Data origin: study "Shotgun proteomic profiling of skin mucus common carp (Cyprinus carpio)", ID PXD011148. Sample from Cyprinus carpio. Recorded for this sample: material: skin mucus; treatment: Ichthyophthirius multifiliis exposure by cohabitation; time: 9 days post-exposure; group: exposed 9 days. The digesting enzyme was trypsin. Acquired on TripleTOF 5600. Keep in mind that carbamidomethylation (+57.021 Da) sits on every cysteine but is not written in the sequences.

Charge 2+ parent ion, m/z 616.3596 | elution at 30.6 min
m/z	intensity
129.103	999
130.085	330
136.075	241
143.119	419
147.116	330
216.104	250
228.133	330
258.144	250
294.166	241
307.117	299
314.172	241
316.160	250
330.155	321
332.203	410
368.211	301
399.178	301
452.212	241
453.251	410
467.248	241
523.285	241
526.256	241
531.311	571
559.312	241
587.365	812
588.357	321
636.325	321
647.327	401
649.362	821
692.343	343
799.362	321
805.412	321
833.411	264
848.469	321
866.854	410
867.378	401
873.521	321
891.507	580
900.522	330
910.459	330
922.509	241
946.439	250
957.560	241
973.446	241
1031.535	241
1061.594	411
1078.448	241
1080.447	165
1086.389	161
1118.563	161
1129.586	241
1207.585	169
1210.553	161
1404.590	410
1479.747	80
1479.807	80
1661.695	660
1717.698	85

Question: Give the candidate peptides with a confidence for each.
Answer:
* GLGLNKGFIGQK | firm

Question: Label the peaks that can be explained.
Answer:
147.12 y1
649.36 y6
891.51 y8
1061.59 y10
531.31 y10(2+)
228.13 b3
900.52 b9
957.56 b10
129.10 y1-18
130.09 y1-17
258.14 y2-17
143.12 a2

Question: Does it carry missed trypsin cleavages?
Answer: The peptide has 1, after K6.

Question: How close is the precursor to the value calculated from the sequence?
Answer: The theoretical m/z is 616.3615, which gives an error of -3.1 ppm.

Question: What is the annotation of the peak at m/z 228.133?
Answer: m/z 228.133 is assigned as b3, that is, the first 3 residues (GLG), charge 1+.

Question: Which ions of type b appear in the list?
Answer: b3, b9 and b10.